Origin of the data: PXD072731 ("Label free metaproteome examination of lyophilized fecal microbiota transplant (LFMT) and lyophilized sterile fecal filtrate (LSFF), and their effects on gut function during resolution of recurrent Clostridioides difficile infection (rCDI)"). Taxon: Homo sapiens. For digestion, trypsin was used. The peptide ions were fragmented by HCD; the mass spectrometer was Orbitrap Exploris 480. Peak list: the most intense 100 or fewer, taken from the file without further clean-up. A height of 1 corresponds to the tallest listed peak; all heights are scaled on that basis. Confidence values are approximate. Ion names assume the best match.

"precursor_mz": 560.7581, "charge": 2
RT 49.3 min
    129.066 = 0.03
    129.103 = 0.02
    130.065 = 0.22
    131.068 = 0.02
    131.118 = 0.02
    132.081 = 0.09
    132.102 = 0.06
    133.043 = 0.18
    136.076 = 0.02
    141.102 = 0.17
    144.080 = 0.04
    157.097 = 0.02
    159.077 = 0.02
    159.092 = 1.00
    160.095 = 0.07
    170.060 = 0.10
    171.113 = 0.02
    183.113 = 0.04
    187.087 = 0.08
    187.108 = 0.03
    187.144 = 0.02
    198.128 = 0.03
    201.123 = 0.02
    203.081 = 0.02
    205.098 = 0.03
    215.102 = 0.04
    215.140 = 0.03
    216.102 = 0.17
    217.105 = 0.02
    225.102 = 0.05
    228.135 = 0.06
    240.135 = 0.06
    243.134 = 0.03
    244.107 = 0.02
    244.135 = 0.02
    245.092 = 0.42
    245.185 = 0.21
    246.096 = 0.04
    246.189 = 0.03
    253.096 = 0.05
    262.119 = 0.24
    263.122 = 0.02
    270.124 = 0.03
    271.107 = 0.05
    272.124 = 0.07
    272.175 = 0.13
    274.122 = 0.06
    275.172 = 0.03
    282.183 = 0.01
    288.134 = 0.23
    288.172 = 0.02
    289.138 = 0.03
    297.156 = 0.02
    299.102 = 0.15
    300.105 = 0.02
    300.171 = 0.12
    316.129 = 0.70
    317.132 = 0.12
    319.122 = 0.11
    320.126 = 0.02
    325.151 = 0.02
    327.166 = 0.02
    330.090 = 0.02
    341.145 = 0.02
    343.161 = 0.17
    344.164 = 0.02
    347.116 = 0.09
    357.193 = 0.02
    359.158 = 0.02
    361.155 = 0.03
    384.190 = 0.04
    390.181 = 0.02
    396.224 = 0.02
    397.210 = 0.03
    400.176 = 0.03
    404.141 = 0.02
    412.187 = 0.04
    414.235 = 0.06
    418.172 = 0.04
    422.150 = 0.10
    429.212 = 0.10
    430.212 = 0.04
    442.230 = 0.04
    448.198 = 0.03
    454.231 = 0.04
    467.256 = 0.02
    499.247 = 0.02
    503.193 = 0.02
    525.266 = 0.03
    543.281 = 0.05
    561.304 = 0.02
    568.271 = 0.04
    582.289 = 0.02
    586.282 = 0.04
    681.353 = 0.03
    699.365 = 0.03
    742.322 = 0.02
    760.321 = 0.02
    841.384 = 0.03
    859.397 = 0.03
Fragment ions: y(2) = 262.119 | y(3) = 422.150 | b(2) = 129.066 | b(3) = 228.135 | b(4) = 343.161 | b(5) = 442.230 | b(6) = 499.247 | b(7) = 586.282 | b(8) = 699.365 | b(9) = 859.397 | y(2)-H2O = 244.107 | y(3)-H2O = 404.141 | b(4)-H2O = 325.151 | b(7)-H2O = 568.271 | b(8)-H2O = 681.353 | b(9)-H2O = 841.384 | a(5) = 414.235 | internal-GVD = 272.124 | internal-DVGS = 359.158 | internal-SLC(cam) = 361.155 | internal-GSLC(cam) = 418.172 | imm. C(cam) = 133.043 | imm. W = 159.092 | imm. W iso1 = 160.095 | y(2) iso1 = 263.122 | b(4) iso1 = 344.164
Likeliest peptide: AGVDVGSLC(cam)WG, 99%
PTMs: carbamidomethylation on C9; Precursor error: -0.2 ppm; Share of listed intensity explained: 33%; Cleavage: one end was not made by the enzyme; Residues whose order the peaks leave open: A1-G2, W10-G11